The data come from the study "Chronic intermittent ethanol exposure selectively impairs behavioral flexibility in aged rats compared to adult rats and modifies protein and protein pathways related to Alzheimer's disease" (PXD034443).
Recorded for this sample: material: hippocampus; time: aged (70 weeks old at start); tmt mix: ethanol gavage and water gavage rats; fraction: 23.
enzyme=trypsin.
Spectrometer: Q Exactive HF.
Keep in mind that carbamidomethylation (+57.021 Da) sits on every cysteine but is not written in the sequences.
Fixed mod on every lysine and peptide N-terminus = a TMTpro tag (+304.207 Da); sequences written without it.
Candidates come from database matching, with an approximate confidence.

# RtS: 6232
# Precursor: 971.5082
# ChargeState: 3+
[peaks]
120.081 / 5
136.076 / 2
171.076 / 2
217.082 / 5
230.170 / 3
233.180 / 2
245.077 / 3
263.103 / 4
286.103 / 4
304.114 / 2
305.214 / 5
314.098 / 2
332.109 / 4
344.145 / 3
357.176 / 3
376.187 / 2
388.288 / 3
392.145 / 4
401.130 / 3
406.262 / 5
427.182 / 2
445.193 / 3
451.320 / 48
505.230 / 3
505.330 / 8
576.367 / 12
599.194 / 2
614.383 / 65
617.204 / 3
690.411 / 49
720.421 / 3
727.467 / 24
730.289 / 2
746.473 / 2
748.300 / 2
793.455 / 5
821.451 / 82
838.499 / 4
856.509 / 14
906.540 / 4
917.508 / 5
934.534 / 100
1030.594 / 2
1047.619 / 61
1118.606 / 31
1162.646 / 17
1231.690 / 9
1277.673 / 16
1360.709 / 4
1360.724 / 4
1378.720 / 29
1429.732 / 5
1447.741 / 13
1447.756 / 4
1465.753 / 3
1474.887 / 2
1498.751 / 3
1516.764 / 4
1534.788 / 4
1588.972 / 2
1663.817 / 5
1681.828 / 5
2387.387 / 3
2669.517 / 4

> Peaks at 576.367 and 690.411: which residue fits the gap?
A difference of 114.044 is observed; it matches asparagine (N), residue mass 114.043.

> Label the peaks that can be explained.
y1 +K: 451.320
y2 +Y: 614.383
y3 +L: 727.467
y4 +E: 856.509
y6 +FD: 1118.606
y7 +I: 1231.690
y8 +E: 1360.724
y9 +S: 1447.756
y10 +S: 1534.788
b1 +T: 406.262
b2 +V: 505.330
b3 +A: 576.367
b4 +N: 690.411
b5 +M: 821.451
b6 +L: 934.534
b7 +I: 1047.619
b8 +D: 1162.646
b9 +D: 1277.673
b10 +T: 1378.720
b11 +S: 1465.753
b13 +SE: 1681.828
y4-H2O: 838.499
b6-NH3: 917.508
b7-NH3: 1030.594
b10-H2O: 1360.709
b11-H2O: 1447.741
b13-H2O: 1663.817
a5: 793.455
a6: 906.540
DT internal: 217.082
DE internal: 245.077
FD internal: 263.103
DTS-H2O internal: 286.103
DTS internal: 304.114
DDT-H2O internal: 314.098
DDT internal: 332.109
IDD internal: 344.145
IFD internal: 376.187
FDE internal: 392.145
IDDT internal: 445.193
EIFD internal: 505.230
imm F: 120.081
imm Y: 136.076
whole tag: 305.214

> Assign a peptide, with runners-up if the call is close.
TVANMLIDDTSSEIFDELYK
Reliability: 0.99

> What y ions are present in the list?
y1, y2, y3, y4, y6, y7, y8, y9 and y10.